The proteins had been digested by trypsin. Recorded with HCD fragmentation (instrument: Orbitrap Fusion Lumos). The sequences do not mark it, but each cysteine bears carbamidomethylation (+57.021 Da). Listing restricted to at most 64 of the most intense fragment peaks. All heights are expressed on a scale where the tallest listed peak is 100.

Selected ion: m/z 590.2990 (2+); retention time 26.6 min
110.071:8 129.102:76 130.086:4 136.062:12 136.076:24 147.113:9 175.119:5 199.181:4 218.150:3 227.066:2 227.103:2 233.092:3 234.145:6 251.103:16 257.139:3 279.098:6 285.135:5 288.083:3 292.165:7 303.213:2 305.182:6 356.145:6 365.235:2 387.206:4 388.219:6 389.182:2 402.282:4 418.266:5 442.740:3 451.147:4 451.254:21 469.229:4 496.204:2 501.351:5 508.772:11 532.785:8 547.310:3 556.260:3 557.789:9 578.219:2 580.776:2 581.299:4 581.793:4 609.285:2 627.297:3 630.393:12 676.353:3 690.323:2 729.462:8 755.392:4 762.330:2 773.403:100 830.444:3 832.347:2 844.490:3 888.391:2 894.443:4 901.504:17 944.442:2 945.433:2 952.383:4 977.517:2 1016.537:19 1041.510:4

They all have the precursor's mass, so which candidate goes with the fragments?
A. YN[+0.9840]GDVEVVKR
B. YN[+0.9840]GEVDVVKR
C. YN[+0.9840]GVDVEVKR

Select A (YN[+0.9840]GDVEVVKR).

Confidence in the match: 0.90
Fragment matches: [(175.119, "y1 +R"), (303.213, "y2 +K"), (402.282, "y3 +V"), (501.351, "y4 +V"), (630.393, "y5 +E"), (729.462, "y6 +V"), (365.235, "y6++"), (844.490, "y7 +D"), (901.504, "y8 +G"), (451.254, "y8++"), (1016.537, "y9 +N[+0.9840]"), (508.772, "y9++"), (279.098, "b2 +YN[+0.9840]"), (451.147, "b4 +GD"), (251.103, "a2"), (581.299, "parent-H2O++"), (581.793, "parent-NH3++"), (288.083, "int(N[+0.9840]GD)"), (136.076, "immonium Y")]